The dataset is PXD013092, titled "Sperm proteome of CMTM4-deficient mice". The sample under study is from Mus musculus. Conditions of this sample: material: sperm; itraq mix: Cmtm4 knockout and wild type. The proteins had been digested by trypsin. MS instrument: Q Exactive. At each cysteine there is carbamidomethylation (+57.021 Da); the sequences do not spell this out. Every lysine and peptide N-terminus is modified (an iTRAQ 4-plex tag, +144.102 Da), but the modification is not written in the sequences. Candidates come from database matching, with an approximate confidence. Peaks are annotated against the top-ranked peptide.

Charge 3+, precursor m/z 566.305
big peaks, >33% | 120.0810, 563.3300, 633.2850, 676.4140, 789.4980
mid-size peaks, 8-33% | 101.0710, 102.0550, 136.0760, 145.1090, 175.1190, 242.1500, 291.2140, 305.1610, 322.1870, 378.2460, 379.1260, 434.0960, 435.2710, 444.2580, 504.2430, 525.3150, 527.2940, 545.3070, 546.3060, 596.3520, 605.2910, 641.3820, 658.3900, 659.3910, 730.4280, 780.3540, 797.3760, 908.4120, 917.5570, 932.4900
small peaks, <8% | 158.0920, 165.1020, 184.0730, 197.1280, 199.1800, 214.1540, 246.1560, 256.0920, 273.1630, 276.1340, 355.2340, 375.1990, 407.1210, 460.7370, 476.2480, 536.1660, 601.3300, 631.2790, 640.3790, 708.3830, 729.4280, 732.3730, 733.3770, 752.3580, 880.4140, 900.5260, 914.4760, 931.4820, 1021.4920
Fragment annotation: 175.1190 = y1; 322.1870 = y2; 435.2710 = y3; 563.3300 = y4; 676.4140 = y5; 789.4980 = y6; 917.5570 = y7; 246.1560 = b1; 375.1990 = b2; 504.2430 = b3; 633.2850 = b4; 780.3540 = b5; 908.4120 = b6; 1021.4920 = b7; 158.0920 = y1-NH3; 305.1610 = y2-NH3; 546.3060 = y4-NH3; 659.3910 = y5-NH3; 900.5260 = y7-NH3; 476.2480 = a3; 605.2910 = a4; 752.3580 = a5; 880.4140 = a6; 214.1540 = int QL-CO; 242.1500 = int QL; 276.1340 = int FQ; 355.2340 = int QLL; 101.0710 = immonium Q; 102.0550 = immonium E; 120.0810 = immonium F; 145.1090 = tag ion
Peptide matches:
  TEEEFQLLQIFR	0.99
Elemental formula: C75[13C]3H121N18[15N]O23 | Matched intensity: 67% | Backbone bonds with an ion: 11 of 11 | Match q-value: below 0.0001 | Source protein: NLR family member X1 (Nlrx1, Q3TL44) | Protein's organism: Mus musculus | Order not shown by the fragments: none